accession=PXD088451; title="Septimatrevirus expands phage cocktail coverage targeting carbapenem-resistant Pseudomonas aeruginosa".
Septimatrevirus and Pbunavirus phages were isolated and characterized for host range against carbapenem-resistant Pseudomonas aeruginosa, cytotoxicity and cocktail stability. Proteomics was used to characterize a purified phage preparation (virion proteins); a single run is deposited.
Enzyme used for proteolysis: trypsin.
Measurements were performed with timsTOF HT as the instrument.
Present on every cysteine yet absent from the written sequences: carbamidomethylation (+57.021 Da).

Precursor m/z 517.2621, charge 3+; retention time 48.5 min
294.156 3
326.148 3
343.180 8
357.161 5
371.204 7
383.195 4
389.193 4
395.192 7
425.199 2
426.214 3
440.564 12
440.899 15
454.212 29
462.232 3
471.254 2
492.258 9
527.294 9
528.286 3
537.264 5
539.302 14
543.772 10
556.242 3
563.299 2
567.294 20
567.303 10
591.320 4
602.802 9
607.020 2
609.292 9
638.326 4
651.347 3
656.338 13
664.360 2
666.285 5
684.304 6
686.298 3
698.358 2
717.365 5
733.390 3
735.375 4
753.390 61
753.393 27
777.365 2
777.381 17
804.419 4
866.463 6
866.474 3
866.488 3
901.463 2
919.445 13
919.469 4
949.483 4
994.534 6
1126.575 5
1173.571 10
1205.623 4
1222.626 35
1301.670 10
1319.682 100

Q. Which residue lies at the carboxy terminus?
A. Lysine, K.

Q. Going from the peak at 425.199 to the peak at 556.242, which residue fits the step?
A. It works out to 131.043, which fits methionine (M) (residue mass 131.040).

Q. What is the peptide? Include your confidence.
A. ETPPMQLPEGVHSK, secure

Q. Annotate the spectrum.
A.
- int GVH, 294.156
- int PMQ, 357.161
- y3+, 371.204
- int PEGV, 383.195
- b4+, 425.199
- y12+++, 440.564
- y12+++ isotope, 440.899
- int PPMQ, 454.212
- y5+, 527.294
- b5+, 556.242
- int PPMQL, 567.294
- y6-H2O+, 638.326
- y6+, 656.338
- b6-H2O+, 666.285
- b6+, 684.304
- y7-H2O+, 735.375
- y7+, 753.390
- y8+, 866.474
- y9+, 994.534
- y11+, 1222.626
- y12-H2O+, 1301.670
- y12+, 1319.682